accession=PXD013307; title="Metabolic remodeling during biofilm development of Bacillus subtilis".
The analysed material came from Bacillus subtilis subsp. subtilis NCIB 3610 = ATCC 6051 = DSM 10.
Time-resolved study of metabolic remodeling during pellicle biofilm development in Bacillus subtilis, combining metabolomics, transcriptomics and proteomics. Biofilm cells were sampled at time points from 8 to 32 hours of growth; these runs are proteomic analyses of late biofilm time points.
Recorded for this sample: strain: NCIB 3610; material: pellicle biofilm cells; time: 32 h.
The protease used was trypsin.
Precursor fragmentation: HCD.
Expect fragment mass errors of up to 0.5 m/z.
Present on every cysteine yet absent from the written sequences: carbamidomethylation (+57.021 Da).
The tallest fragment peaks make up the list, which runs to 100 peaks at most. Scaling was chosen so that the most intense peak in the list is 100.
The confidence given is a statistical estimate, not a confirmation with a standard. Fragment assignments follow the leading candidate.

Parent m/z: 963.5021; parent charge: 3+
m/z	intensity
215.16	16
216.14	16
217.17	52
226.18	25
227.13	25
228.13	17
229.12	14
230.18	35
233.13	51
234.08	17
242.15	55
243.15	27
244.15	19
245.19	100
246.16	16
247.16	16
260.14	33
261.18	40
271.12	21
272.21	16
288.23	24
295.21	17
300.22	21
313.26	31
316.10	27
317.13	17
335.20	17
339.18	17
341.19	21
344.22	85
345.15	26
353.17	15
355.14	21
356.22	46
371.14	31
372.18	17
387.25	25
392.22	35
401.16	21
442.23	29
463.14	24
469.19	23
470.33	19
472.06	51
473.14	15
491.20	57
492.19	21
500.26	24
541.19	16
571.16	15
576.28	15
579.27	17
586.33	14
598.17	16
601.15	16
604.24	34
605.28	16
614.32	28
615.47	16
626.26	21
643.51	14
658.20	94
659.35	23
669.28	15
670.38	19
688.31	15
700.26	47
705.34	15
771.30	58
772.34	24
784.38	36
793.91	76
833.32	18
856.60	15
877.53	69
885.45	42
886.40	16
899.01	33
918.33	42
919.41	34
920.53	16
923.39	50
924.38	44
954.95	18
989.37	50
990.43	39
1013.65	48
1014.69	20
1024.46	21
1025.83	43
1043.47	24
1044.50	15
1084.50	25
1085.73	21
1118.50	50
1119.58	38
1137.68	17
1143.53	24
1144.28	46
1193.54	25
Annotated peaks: 658.20 y5; 793.91 y13 2+; 771.30 y6; 472.06 y3; 1118.50 y9; 989.37 y8; 1013.65 y17 2+; 700.26 b12 2+; 918.33 y7; 990.43 y8 isotope; 1119.58 y9 isotope; 260.14 b2; 899.01 y15 2+; 1193.54 y20 2+; 1143.53 y19 2+; 772.34 y6 isotope; 659.35 y5 isotope; 335.20 y2; 601.15 y4; 473.14 y3 isotope
Best candidate: MKPFVFITKPIPEEIEAFIGEHCR
Est. probability: 99%
Runners-up: none close
Calculated monoisotopic mass: 2887.4765 Da; Precursor error: +2.8 ppm; From protein: Glyoxylate reductase / Glyoxylate reductase / Hydroxypyruvate reductase (B4122_1746, A0AAP1E3X5); Measured neutral mass: 2887.484 Da; Residues the ladder does not order: M1-K2, P3-F4, F6-I7, T8-K9, P10-I11, E13-I15, C23-R24